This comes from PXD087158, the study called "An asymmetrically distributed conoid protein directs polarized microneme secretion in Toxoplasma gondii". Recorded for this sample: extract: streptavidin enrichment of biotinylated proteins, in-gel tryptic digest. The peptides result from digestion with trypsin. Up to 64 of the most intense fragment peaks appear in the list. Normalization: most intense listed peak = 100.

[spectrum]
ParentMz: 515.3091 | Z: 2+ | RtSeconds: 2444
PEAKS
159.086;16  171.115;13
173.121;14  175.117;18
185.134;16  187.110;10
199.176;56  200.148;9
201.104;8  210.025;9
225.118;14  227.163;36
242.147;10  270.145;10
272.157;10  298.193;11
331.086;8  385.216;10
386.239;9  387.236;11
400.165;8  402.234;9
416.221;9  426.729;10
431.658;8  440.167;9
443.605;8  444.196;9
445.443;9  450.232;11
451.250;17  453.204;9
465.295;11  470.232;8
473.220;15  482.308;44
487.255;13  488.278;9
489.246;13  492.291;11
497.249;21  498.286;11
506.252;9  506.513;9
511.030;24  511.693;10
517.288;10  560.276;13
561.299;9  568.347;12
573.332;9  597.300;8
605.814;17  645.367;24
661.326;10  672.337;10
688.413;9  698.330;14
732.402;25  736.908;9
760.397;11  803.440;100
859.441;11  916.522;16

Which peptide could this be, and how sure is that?
ILASYPPLR (confidence 99%)

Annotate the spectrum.
y1 175.117, y4 482.308, y6 732.402, y7 803.440, y8 916.522

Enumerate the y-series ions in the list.
y1, y4, y6, y7 and y8.

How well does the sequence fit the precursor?
Theory gives m/z 515.3082; the error is then +1.7 ppm.